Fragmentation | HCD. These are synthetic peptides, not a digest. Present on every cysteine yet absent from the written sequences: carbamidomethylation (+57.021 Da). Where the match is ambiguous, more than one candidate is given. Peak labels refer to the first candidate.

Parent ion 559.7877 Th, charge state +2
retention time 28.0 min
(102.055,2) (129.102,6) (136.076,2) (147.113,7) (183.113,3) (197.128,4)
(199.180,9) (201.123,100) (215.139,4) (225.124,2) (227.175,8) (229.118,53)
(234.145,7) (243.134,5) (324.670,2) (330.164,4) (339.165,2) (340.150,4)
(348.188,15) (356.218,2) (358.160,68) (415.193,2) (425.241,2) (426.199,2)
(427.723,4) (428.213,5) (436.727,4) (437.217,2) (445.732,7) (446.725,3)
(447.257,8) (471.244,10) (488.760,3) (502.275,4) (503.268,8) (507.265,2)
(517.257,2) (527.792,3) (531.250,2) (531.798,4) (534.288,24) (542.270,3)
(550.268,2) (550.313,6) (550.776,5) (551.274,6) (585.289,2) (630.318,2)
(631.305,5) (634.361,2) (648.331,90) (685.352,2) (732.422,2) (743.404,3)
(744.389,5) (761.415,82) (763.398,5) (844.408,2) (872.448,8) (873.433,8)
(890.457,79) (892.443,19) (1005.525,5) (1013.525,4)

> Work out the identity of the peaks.
147.113 (y1), 234.145 (y2), 348.188 (y3), 447.257 (y4), 534.288 (y5), 648.331 (y6), 324.670 (y6^2), 761.415 (y7), 890.457 (y8), 445.732 (y8^2), 502.275 (y9^2), 229.118 (b2), 358.160 (b3), 471.244 (b4), 585.289 (b5), 129.102 (y1-18), 517.257 (y5-17), 630.318 (y6-18), 631.305 (y6-17), 743.404 (y7-18), 744.389 (y7-17), 872.448 (y8-18), 873.433 (y8-17), 436.727 (y8-18^2), 437.217 (y8-17^2), 340.150 (b3-18), 201.123 (a2), 330.164 (a3), 551.274 (p-17^2), 215.139 (int(LE-28)), 225.124 (int(LE-18)), 243.134 (int(LE)), 356.218 (int(LEI)), 415.193 (int(NSVN)), 102.055 (immonium E)

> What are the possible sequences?
1) DLEINSVNSK, 99%